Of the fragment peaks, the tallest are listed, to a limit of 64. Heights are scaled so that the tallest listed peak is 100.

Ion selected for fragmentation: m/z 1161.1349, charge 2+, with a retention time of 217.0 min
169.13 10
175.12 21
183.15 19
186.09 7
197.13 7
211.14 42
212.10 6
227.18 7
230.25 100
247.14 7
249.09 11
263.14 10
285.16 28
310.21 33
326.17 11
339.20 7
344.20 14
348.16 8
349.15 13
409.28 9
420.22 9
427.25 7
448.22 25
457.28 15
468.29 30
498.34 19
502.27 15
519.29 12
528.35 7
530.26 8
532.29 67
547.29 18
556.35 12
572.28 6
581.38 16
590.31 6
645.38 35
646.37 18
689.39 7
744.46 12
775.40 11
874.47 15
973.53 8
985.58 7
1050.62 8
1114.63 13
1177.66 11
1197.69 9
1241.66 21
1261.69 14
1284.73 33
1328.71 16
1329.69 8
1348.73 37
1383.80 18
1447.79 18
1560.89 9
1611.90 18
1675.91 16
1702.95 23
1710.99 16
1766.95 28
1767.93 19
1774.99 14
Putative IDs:
* VGQYVVDLVSFEQLVLPM[Oxidation]LR - secure
Theoretical neutral mass: 2320.2501 Da
Error: +2.2 ppm
Explained intensity: 50%
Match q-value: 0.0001
Neutral mass: 2320.255 Da
Residues whose order the peaks leave open: V1-Q3, Q13-L14, P17-L19
Peak labels: {"y(1)+": 175.12, "b(3)+": 285.16, "int(VLP)": 310.21, "int(GQY)": 349.15, "a(4)+": 420.22, "int(VVDL)": 427.25, "b(4)+": 448.22, "y(4)-CH4SO+": 468.29, "a(5)+": 519.29, "b(5)-NH3+": 530.26, "y(4)+": 532.29, "b(5)+": 547.29, "y(5)-CH4SO+": 581.38, "y(5)+": 645.38, "y(6)+": 744.46, "b(8)+": 874.47, "b(9)+": 973.53, "y(8)+": 985.58, "y(9)+": 1114.63, "y(10)+": 1261.69, "y(11)-CH4SO+": 1284.73, "y(11)+": 1348.73, "y(12)-CH4SO+": 1383.80, "y(12)+": 1447.79, "y(13)+": 1560.89, "y(14)-CH4SO+": 1611.90, "y(14)+": 1675.91, "y(15)+": 1774.99}

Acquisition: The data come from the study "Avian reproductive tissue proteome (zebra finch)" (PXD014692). Species: Taeniopygia guttata. Peptides were produced with trypsin as the protease. Instrument = Q Exactive; fragmentation = HCD.